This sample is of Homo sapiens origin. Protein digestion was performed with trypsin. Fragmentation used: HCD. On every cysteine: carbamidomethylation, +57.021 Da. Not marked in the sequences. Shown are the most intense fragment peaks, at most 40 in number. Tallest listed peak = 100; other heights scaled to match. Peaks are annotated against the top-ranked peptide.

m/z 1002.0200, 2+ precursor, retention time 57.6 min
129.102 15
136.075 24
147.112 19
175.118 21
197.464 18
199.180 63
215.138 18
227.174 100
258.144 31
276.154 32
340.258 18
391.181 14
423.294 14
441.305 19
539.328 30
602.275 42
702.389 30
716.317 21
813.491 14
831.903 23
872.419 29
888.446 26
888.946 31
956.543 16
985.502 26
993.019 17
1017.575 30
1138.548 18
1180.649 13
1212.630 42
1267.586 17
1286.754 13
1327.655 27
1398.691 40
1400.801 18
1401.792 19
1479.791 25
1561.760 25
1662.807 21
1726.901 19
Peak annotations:
* 227.174 = b2
* 199.180 = a2
* 1212.630 = y10
* 602.275 = y5
* 1398.691 = y12
* 276.154 = y2
* 888.946 = y15 2+ M+1
* 258.144 = y2-H2O
* 872.419 = y7
* 1327.655 = y11
* 985.502 = y8
* 888.446 = y15 2+
* 1561.760 = y13
* 136.075 = Y immonium
* 831.903 = y14 2+
* 1662.807 = y14
* 716.317 = y6
* 441.305 = b4
* 1726.901 = b15
* 147.112 = y1
* 340.258 = b3
* 215.138 = int(LT)
* 993.019 = prec-NH3 2+
* 129.102 = y1-H2O
* 391.181 = y3
* 423.294 = b4-H2O
Hits:
1. LLLTYADNILRNPNDEK selected as M+1 (high, 90%)
Calculated monoisotopic mass: 2001.0531 Da; Intensity explained: 73%; Bonds covered: 13 of 16; Protein match: Peptide-N(4)-(N-acetyl-beta-glucosaminyl)asparagine amidase (NGLY1, Q96IV0); Protein positions: 34-50; Species: Homo sapiens; Measured neutral mass: 2002.025 Da (M+1 peak); Stretches of unproven order: N8-I9, P13-N14